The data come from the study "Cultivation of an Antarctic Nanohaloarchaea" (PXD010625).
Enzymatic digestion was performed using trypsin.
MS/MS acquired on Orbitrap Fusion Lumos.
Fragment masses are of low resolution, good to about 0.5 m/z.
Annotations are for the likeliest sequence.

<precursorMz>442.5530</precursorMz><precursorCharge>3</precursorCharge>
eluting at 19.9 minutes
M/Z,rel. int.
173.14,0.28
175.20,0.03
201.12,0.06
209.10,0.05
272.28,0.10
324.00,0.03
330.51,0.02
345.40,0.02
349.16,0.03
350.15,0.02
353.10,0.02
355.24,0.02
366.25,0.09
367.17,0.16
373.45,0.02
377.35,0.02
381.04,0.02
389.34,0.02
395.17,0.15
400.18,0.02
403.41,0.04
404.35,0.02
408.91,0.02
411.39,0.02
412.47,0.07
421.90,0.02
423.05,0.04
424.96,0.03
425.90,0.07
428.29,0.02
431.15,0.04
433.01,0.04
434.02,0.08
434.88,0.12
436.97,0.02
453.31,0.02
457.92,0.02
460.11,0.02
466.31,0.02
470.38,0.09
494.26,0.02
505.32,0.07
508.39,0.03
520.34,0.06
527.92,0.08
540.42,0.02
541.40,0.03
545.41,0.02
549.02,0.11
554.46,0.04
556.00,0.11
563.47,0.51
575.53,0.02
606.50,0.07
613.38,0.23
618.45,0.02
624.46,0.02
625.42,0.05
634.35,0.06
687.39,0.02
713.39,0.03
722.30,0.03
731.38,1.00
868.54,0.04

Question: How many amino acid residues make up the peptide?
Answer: A total of 13 residues.

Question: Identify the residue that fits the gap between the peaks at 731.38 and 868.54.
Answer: Spacing 137.16 -> histidine (H), residue mass 137.06.

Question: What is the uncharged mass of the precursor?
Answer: 1324.637 Da, obtained as 3 × (m/z − 1.00728).

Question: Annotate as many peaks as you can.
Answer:
175.20	y1
505.32	y5
634.35	y6
731.38	y7
366.25	y7++
868.54	y8
434.88	y8++
470.38	y9++
527.92	y10++
563.47	y11++
201.12	b2
272.28	b3
713.39	y7-H2O
173.14	a2

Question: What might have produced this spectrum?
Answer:
* TVADAHPEGTTAR - 0.99

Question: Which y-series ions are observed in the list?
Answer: y1, y5, y6, y7, y8, y9, y10 and y11.